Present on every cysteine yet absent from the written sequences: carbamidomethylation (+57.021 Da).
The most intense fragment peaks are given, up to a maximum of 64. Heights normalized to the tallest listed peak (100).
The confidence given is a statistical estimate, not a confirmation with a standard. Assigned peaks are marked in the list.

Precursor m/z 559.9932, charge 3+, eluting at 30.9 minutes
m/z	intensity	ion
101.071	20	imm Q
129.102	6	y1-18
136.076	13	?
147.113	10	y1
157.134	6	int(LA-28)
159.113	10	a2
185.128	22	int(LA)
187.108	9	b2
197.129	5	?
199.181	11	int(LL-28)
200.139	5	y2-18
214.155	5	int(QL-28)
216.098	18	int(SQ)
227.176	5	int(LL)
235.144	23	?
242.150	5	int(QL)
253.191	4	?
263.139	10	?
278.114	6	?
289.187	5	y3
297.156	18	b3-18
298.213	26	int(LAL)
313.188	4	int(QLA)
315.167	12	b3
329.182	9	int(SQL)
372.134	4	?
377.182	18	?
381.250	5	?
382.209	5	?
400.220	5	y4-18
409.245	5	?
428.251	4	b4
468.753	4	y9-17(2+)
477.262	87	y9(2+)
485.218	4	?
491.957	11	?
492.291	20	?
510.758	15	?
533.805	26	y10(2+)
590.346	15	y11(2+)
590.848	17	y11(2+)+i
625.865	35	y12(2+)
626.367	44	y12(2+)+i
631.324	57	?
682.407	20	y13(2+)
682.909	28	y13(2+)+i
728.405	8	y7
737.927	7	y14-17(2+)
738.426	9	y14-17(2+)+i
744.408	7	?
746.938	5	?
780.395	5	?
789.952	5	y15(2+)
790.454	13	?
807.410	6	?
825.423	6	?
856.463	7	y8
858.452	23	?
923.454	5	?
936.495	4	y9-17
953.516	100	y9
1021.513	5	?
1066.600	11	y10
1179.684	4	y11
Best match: VSQLALLPQGRPEAAK
ID confidence: 99%
Modifications: none | Molecular formula: C74H128N22O22 | Neutral mass: 1676.958 Da
Probably mixed in: VYNIPCNLK [z=2] - b2 263.139, b3 377.182, y5 631.324, y6 744.408, y7 858.452, y8 1021.513

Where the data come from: Derived from Prevotella intermedia ATCC 25611 = DSM 20706. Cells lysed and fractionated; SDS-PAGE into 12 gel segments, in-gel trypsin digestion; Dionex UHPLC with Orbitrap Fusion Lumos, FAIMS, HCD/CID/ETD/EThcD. Sample details: strain: ATCC 25611. Protein cleavage by trypsin. Spectra from Orbitrap Fusion Lumos.